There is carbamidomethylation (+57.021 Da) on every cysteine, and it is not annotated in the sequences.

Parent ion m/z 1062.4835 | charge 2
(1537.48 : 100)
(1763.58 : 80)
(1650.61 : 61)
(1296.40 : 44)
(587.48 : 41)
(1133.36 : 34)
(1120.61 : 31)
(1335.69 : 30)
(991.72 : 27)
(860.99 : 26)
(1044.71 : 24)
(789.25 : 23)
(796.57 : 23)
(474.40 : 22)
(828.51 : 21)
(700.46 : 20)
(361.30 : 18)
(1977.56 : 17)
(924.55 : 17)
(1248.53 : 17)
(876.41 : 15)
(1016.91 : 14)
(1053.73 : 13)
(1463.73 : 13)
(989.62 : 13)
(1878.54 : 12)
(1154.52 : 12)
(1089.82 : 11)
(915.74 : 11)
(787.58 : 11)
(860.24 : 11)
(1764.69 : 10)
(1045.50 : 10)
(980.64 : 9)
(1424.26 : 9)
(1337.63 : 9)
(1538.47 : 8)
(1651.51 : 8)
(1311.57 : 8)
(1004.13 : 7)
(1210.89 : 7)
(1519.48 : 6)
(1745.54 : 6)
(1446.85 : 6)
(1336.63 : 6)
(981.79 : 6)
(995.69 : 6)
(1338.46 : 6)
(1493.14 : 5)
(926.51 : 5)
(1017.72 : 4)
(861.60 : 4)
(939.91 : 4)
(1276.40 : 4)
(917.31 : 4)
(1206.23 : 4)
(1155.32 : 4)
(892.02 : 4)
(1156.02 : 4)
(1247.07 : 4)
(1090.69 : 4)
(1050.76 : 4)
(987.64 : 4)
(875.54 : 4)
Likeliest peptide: [Ammonia-loss]-CEMEQQSQEYQILLDVK
How sure: 99%
PTMs: ammonia loss on the N-terminus
Elemental formula: C90H142N22O33S2
Precursor mass error: -1.3 ppm
Share of listed intensity explained: 75%
Species: Homo sapiens
Order not fixed by the main ion series: C1-E2, V16-K17
Peak identities: 361.30 y3, 474.40 y4, 587.48 y5, 700.46 y6, 787.58 y13-H2O(2+), 789.25 b6, 796.57 y13(2+), 828.51 y7, 860.99 y14(2+), 876.41 b7, 926.51 y15(2+), 991.72 y8, 1004.13 b8, 1053.73 prec-H2O(2+), 1120.61 y9, 1133.36 b9, 1248.53 y10, 1296.40 b10, 1335.69 y11, 1336.63 y11 M+1, 1424.26 b11, 1446.85 y12-NH3, 1463.73 y12, 1519.48 b12-H2O, 1537.48 b12, 1538.47 b12 M+1, 1650.61 b13, 1651.51 b13 M+1, 1745.54 b14-H2O, 1763.58 b14, 1764.69 b14 M+1, 1878.54 b15

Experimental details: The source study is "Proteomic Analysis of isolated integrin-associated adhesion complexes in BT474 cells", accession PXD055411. The specimen is from Homo sapiens. Sample details: strain: BT474; material: isolated integrin-associated adhesion complexes. Instrument of acquisition: LTQ FT. The fragment scans are low resolution (about ±0.5 m/z).